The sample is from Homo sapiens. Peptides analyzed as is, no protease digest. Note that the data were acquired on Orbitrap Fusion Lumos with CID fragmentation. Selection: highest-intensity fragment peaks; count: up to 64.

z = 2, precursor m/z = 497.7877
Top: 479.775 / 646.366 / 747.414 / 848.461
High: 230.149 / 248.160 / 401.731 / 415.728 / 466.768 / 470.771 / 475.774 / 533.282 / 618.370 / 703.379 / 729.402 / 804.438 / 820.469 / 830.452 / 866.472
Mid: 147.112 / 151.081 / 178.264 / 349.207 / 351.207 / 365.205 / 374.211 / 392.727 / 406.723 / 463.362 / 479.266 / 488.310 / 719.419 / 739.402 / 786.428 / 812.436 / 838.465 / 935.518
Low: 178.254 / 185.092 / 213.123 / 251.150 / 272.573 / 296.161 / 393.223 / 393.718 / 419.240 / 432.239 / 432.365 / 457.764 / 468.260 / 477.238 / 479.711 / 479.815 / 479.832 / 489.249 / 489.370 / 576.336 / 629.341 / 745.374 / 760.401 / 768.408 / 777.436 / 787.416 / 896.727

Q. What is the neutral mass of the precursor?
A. It comes to 993.561 Da, via (m/z − 1.00728) × 2.

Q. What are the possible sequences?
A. RVYGGLTTK (prob. 99%)

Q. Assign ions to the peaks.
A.
ion	m/z
y1	147.11
y2-H2O	230.15
y2	248.16
y3	349.21
b7-H2O 2+	365.21
b7 2+	374.21
b8-H2O 2+	415.73
b3	419.24
b5	533.28
y6	576.34
a6	618.37
b6-NH3	629.34
b6	646.37
a7	719.42
b7-H2O	729.40
y7	739.40
b7	747.41
a8	820.47
b8-H2O	830.45
y8	838.47
b8	848.46